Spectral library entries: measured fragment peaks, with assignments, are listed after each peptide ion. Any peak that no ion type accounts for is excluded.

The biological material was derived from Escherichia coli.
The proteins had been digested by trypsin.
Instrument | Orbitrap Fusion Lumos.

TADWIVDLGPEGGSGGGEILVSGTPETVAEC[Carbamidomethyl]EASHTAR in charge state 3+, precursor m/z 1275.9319
mz=1901.86 int=22 y18
mz=1802.80 int=52 y17
mz=1785.78 int=9 y17-NH3
mz=1784.79 int=7 y17-H2O
mz=1715.76 int=29 y16
mz=1698.76 int=7 b18
mz=1658.74 int=11 y15
mz=1570.73 int=6 y32(2+)
mz=1557.70 int=100 y14
mz=1540.68 int=6 y14-NH3
mz=1539.68 int=5 y14-H2O
mz=1513.71 int=15 y31(2+) M+1
mz=1513.21 int=5 y31(2+)
mz=1460.64 int=6 y13
mz=1456.67 int=28 y30(2+)
mz=1448.17 int=15 y30-NH3(2+)
mz=1447.66 int=6 y30-H2O(2+)
mz=1428.66 int=33 y29(2+) M+1
mz=1428.16 int=14 y29(2+)
mz=1419.15 int=5 y29-H2O(2+)
mz=1331.60 int=19 y12
mz=1315.11 int=7 y27(2+)
mz=1230.55 int=19 y11
mz=1197.58 int=6 b11
mz=1131.48 int=69 y10
mz=1060.45 int=28 y9
mz=971.48 int=8 b9
mz=953.47 int=6 b9-H2O
mz=931.41 int=32 y8
mz=914.46 int=12 b8
mz=901.90 int=10 y17(2+)
mz=896.45 int=6 b8-H2O
mz=858.39 int=6 y16(2+)
mz=801.38 int=19 b7
mz=783.37 int=9 b7-H2O
mz=779.35 int=29 y14(2+)
mz=771.37 int=8 y7
mz=770.35 int=5 y14-H2O(2+)
mz=686.35 int=16 b6
mz=668.34 int=7 b6-H2O
mz=666.31 int=5 y12(2+)
mz=642.33 int=22 y6
mz=587.28 int=42 b5
mz=571.29 int=18 y5
mz=569.27 int=22 b5-H2O
mz=559.29 int=18 a5
mz=514.27 int=14 internal DWIV
mz=486.24 int=7 internal ADWI
mz=484.26 int=17 y4
mz=474.20 int=55 b4
mz=456.19 int=14 b4-H2O
mz=446.20 int=43 a4
mz=415.20 int=15 internal DWI
mz=401.20 int=6 internal ETVA
mz=373.15 int=12 internal ADW
mz=347.20 int=17 y3
mz=328.19 int=6 internal IVD
mz=328.15 int=7 internal TPE
mz=310.14 int=6 internal TPE-H2O
mz=302.11 int=28 internal DW
mz=300.17 int=15 internal WI
mz=288.12 int=47 b3
mz=284.12 int=8 internal GPE
mz=274.12 int=16 internal DW-CO
mz=272.18 int=17 internal WI-CO
mz=246.16 int=7 y2
mz=227.10 int=10 internal PE
mz=213.16 int=5 internal IV
mz=175.12 int=11 y1
mz=159.09 int=32 imm W
Conf.: 99%

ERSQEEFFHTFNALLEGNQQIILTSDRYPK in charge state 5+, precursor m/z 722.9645
mz=1205.69 int=16 y10
mz=1092.60 int=23 y9
mz=1053.46 int=13 b8
mz=979.52 int=30 y8
mz=938.00 int=33 y16(2+)
mz=881.46 int=34 y15(2+)
mz=872.95 int=10 y15-NH3(2+)
mz=868.90 int=29 b14(2+)
mz=866.44 int=15 y7
mz=816.94 int=36 y14(2+)
mz=812.36 int=100 b13(2+)
mz=803.36 int=22 b13-H2O(2+)
mz=776.85 int=51 b12(2+)
mz=767.84 int=9 b12-H2O(2+)
mz=765.39 int=9 y6
mz=720.33 int=10 b11(2+) M+1
mz=719.82 int=8 b11(2+)
mz=710.82 int=8 b11-H2O(2+)
mz=646.29 int=14 b10(2+)
mz=637.29 int=6 b10-H2O(2+)
mz=595.77 int=9 b9(2+)
mz=563.33 int=10 y4
mz=244.17 int=9 y2
mz=227.18 int=7 internal LL
mz=199.18 int=11 internal LL-CO
Conf.: 99%

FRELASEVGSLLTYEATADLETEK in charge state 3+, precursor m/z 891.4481
mz=1483.72 int=21 y13
mz=1465.70 int=8 y13-H2O
mz=1403.75 int=18 b13
mz=1385.74 int=22 b13-H2O
mz=1375.75 int=12 a13
mz=1370.63 int=55 y12
mz=1352.62 int=11 y12-H2O
mz=1302.70 int=41 b12
mz=1274.71 int=24 a12
mz=1269.58 int=51 y11
mz=1251.57 int=7 y11-H2O
mz=1189.62 int=88 b11
mz=1172.61 int=8 b11-H2O M+1
mz=1171.61 int=6 b11-H2O
mz=1161.62 int=51 a11
mz=1106.52 int=74 y10
mz=1088.51 int=25 y10-H2O
mz=1076.54 int=79 b10
mz=1058.53 int=85 b10-H2O
mz=1048.54 int=13 a10
mz=989.50 int=30 b9
mz=977.48 int=90 y9
mz=959.47 int=15 y9-H2O
mz=932.48 int=41 b8
mz=906.44 int=82 y8
mz=904.49 int=10 a8
mz=888.43 int=8 y8-H2O
mz=833.41 int=100 b7
mz=805.39 int=53 y7
mz=787.38 int=6 y7-H2O
mz=734.36 int=59 y6
mz=704.37 int=13 b6
mz=702.38 int=12 b13(2+)
mz=693.37 int=9 b13-H2O(2+)
mz=619.33 int=55 y5
mz=617.34 int=19 b5
mz=601.32 int=8 y5-H2O
mz=586.31 int=13 b11-H2O(2+)
mz=546.30 int=11 b4
mz=538.77 int=15 b10(2+)
mz=529.77 int=21 b10-H2O(2+)
mz=506.25 int=34 y4
mz=495.26 int=8 b9(2+)
mz=488.24 int=14 y4-H2O
mz=466.75 int=8 b8(2+)
mz=408.21 int=7 b7-H2O(2+)
mz=394.16 int=9 internal TYE
mz=377.20 int=61 y3
mz=364.15 int=10 internal YEA
mz=359.19 int=7 y3-H2O
mz=359.16 int=10 internal ATAD
mz=328.22 int=6 internal LLT
mz=310.21 int=11 internal LLT-H2O
mz=293.11 int=21 internal YE
mz=288.12 int=14 internal ASE
mz=276.16 int=14 y2
mz=265.12 int=32 internal TY
mz=258.14 int=15 y2-H2O
mz=243.13 int=8 internal EL
mz=237.12 int=42 internal TY-CO
mz=231.10 int=6 internal ET
mz=229.12 int=10 internal EV
mz=217.08 int=9 internal SE
mz=215.14 int=17 internal LT
mz=201.12 int=15 internal SL
mz=197.13 int=7 internal LT-H2O
mz=187.14 int=8 internal LT-CO
mz=173.13 int=6 internal SL-CO
mz=173.09 int=8 internal AT
Conf.: 99%